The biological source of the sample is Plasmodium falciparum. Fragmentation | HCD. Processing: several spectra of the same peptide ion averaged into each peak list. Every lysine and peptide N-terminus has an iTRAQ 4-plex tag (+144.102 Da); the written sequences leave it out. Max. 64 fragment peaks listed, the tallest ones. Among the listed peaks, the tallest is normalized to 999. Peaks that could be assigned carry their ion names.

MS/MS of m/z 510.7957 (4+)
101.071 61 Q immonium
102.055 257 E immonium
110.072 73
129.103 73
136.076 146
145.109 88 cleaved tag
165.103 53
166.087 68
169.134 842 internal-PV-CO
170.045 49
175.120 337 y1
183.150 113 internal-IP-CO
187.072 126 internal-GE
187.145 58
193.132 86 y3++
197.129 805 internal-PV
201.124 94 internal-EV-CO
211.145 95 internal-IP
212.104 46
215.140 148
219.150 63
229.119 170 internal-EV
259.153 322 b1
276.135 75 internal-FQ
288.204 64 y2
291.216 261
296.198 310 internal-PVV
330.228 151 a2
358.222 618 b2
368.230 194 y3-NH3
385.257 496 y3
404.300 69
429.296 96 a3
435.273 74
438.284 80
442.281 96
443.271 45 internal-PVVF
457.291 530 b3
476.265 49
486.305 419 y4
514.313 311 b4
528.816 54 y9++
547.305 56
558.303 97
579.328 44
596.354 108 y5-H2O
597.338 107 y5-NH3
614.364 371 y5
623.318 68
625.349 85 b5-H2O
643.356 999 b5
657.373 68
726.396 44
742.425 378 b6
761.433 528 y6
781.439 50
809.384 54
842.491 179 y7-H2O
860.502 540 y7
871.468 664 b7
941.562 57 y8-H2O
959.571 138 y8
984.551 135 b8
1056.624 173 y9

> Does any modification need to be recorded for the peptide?
No modifications to list.

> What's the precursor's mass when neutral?
That works out to 2039.154 Da: (m/z − 1.00728) × 4.

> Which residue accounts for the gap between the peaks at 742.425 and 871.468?
It works out to 129.043, which fits glutamate (E) (residue mass 129.043).

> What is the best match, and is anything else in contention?
NVVGEVEIPVVFQTPIR (99%)